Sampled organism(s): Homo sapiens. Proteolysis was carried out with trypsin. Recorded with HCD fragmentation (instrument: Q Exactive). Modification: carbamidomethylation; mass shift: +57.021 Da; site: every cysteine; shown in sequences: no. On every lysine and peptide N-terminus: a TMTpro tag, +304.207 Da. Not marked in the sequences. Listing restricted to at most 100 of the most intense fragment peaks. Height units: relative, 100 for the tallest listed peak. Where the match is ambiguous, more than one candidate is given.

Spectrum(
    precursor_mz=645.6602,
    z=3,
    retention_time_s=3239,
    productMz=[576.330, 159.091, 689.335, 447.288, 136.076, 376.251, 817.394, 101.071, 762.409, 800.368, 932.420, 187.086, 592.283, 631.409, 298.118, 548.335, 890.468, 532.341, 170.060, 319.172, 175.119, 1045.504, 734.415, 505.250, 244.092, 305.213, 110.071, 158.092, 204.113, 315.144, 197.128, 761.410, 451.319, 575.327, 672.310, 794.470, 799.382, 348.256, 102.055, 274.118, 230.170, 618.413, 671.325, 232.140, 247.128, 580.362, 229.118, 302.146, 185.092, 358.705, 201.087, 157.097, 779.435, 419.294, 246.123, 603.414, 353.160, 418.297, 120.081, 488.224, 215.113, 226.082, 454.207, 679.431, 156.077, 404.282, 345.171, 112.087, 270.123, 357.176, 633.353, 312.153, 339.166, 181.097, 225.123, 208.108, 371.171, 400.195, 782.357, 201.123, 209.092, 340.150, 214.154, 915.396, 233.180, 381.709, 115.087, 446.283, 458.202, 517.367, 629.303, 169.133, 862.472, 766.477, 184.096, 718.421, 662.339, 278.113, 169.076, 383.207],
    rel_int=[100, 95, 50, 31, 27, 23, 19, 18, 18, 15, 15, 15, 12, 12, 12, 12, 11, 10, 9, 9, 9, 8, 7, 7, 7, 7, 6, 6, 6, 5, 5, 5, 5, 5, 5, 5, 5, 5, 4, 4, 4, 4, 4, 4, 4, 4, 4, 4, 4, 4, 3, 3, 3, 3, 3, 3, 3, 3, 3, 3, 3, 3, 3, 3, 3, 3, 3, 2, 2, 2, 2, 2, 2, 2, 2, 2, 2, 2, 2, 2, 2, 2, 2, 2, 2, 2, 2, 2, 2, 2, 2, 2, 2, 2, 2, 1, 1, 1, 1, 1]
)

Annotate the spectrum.
175.119,y_1
232.140,y_2
319.172,y_3
505.250,y_4
592.283,y_5
689.335,y_6
345.171,y_6²⁺
817.394,y_7
932.420,y_8
1045.504,y_9
376.251,b_1
447.288,b_2
576.330,b_3
762.409,b_4
890.468,b_5
158.092,y_1-NH3
215.113,y_2-NH3
302.146,y_3-NH3
488.224,y_4-NH3
671.325,y_6-H2O
672.310,y_6-NH3
799.382,y_7-H2O
800.368,y_7-NH3
400.195,y_7-H2O²⁺
915.396,y_8-NH3
458.202,y_8-NH3²⁺
348.256,a_1
419.294,a_2
548.335,a_3
734.415,a_4
862.472,a_5
157.097,int. PS-CO
185.092,int. PS
201.087,int. AE
201.123,int. LD-CO
229.118,int. LD
244.092,int. DQ
246.123,int. SW-CO
274.118,int. SW
315.144,int. WQ
353.160,int. PSW-H2O
357.176,int. QLD
371.171,int. PSW
101.071,imm. Q
102.055,imm. E
112.087,imm. R-NH3
159.091,imm. W
305.213,tag ion

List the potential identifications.
AAEWQLDQPSWSGR
Confidence: 99%

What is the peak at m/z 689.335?
m/z 689.335 is labelled y_6, which refers to the last 6 residues (PSWSGR), charge 1+.

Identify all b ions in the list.
b1, b2, b3, b4 and b5.